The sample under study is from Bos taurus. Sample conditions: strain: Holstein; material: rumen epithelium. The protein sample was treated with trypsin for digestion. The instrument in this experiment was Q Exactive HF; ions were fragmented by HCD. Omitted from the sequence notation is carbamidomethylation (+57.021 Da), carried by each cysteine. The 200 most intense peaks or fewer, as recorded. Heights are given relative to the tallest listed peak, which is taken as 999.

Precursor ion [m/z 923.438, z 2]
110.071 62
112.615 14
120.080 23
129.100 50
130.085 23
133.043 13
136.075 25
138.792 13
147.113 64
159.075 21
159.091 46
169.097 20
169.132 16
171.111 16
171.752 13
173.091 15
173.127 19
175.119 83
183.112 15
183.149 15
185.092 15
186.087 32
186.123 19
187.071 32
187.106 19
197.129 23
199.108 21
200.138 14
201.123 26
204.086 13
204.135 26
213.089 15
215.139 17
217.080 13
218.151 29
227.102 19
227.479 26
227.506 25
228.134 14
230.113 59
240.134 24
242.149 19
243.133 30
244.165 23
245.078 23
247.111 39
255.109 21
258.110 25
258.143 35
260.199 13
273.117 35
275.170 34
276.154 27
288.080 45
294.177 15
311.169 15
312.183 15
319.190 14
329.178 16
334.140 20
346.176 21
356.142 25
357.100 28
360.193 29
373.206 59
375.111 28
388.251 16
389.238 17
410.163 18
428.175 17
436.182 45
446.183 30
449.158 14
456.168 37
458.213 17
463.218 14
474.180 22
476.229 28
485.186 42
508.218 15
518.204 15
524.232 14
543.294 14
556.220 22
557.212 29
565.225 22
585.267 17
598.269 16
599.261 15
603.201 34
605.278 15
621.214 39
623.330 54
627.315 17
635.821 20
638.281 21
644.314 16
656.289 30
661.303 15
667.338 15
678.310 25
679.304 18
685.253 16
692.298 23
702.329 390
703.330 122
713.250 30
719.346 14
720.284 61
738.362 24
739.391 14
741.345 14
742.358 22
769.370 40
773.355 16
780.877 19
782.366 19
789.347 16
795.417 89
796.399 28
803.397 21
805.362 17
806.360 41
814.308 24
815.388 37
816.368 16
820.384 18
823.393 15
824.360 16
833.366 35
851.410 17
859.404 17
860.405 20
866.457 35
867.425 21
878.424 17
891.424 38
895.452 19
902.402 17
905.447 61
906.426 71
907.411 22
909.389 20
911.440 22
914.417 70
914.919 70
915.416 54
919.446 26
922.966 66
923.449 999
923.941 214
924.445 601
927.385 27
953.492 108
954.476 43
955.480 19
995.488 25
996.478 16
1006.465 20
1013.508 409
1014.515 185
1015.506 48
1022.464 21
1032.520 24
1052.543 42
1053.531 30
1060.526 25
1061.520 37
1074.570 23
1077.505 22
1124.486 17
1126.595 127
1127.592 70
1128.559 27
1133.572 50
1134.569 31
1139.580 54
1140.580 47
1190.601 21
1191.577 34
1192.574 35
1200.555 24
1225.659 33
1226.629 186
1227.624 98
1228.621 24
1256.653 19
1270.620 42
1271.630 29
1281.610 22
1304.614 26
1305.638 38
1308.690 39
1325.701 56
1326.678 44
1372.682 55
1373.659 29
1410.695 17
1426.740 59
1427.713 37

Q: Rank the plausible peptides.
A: N[+0.9840]GDSVM[+15.9949]VLPTIPEEEAK [98%]

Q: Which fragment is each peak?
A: y_1 = 147.113, y_2 = 218.151, y_4 = 476.229, y_5 = 605.278, y_6 = 702.329, y_9 = 1013.508, y_10 = 1126.595, y_11 = 1225.659, y_12 = 1372.682, b_3 = 288.080, b_4 = 375.111, b_5 = 474.180, b_6 = 621.214, b_7 = 720.284, b_8 = 833.366, y_1-H2O = 129.100, y_1-NH3 = 130.085, y_2-H2O = 200.138, y_2-NH3 = 201.123, y_3-H2O = 329.178, y_4-H2O = 458.213, y_9-H2O = 995.488, y_9-NH3 = 996.478, y_12-CH4SO = 1308.690, b_4-H2O = 357.100, b_5-H2O = 456.168, b_6-H2O = 603.201, b_8-CH4SO = 769.370, a_5 = 446.183, prec-H2O++ = 914.417, int. SVM[+15.9949] = 334.140, int. VM[+15.9949]V = 346.176, int. PEE = 356.142, int. M[+15.9949]VL = 360.193, int. PEEE = 485.186, int. PEEEA = 556.220, y_6 13C = 703.330, prec-H2O++ 13C = 914.919, prec-H2O++ 13C2 = 915.416, y_9 13C = 1014.515, y_10 13C = 1127.592

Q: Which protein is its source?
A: Peroxiredoxin-6 (PRDX6, O77834), residues 183 to 199.

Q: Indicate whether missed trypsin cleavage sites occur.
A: None present.

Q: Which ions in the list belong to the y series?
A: y1, y2, y4, y5, y6, y9, y10, y11 and y12.